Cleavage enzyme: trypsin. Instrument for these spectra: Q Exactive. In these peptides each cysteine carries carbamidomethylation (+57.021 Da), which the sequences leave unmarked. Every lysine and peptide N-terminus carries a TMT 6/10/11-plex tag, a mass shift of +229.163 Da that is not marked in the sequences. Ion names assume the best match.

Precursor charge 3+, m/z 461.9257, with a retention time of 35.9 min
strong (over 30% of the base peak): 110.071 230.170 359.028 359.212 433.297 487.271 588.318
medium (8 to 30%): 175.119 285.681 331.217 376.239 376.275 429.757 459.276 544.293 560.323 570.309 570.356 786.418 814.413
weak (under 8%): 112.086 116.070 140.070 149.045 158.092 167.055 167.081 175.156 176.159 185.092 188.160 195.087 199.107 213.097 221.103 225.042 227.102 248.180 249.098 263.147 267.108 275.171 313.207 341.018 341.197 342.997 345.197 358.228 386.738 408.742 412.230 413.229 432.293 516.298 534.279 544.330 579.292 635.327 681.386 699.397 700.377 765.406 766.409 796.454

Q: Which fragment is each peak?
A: y1 +K at 376.275 | y2 +G at 433.297 | y3 +H at 570.356 | y3++ at 285.681 | y4 +E at 699.397 | y5 +P at 796.454 | b1 +E at 359.212 | b2 +Q at 487.271 | b3 +T at 588.318 | b5 +PE at 814.413 | y4-H2O at 681.386 | y4-H2O++ at 341.197 | b3-H2O at 570.309 | a1 at 331.217 | a2 at 459.276 | a3 at 560.323 | a5 at 786.418 | HG internal at 195.087 | TP internal at 199.107 | PE internal at 227.102 | EH-H2O internal at 249.098 | EH internal at 267.108 | imm(H) at 110.071 | intact tag at 230.170

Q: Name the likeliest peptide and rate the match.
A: EQTPEHGK
ID confidence: very high
Competing matches: none in contention

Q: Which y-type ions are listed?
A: y1, y2, y3, y4 and y5.